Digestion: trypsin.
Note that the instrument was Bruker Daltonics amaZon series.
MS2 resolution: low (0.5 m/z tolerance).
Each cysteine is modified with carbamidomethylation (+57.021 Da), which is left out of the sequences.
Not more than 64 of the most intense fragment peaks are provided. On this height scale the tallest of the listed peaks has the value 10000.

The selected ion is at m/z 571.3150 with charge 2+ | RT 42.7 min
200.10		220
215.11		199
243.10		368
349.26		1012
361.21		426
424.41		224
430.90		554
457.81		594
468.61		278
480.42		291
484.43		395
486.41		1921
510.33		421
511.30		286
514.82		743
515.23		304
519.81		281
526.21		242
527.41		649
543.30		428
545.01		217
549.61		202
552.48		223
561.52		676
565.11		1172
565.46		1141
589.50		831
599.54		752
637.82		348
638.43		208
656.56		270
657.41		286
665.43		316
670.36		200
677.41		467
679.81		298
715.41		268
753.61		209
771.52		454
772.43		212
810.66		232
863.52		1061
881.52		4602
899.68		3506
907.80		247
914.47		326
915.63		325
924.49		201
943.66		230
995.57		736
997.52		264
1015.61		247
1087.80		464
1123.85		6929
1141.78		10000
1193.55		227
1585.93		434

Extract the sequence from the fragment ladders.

Precursor (2+) at m/z 571.3150: neutral mass 1140.615 Da.

y ladder from the C-terminus, baseline water + proton = 19.018:
y? 349.26: +330.24 = a gap that this step does not resolve
y? 486.41: +137.15 = H
y? 599.54: +113.13 = L/I
y? 670.36: +70.82 = A
y? 771.52: +101.16 = T
y? 899.68: +128.16 = K/Q
The last y ion falls 241.94 short of MH+, which corresponds to maybe E + L/I, or K/Q + N; order not shown

b ions read from the N-terminal end; the starting point is a proton (1.007):
b2 243.10: +242.09 = maybe E + L/I, or K/Q + N; order not shown
b? 543.30: +300.20 = maybe H + Y, or N + W; order not shown
b? 656.56: +113.26 = L/I
b? 924.49: +267.93 = maybe H + M; order not shown
b? 995.57: +71.08 = A
Subtracting water and the last b ion from MH+: 128.04 = K/Q

Across the two ladders, b 924.49 to the complement of y 349.26: 131.12 = M

From these steps alone: [242.09](K/Q)TALHMA(K/Q). L = Leu or Ile.

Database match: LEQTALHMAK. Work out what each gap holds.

242.09 = LE (calculated 242.127)
Whole peptide: calculated 1140.596 Da, measured 1140.615.

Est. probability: 0.99
Peak identities:
215.11 a2+
243.10 b2+
349.26 y3+
486.41 y4+
514.82 y9++
526.21 b5-NH3+
543.30 b5+
599.54 y5+
638.43 b6-H2O+
656.56 b6+
670.36 y6+
753.61 y7-H2O+
771.52 y7+
772.43 y7+ isotope
881.52 y8-H2O+
899.68 y8+
924.49 b8+
995.57 b9+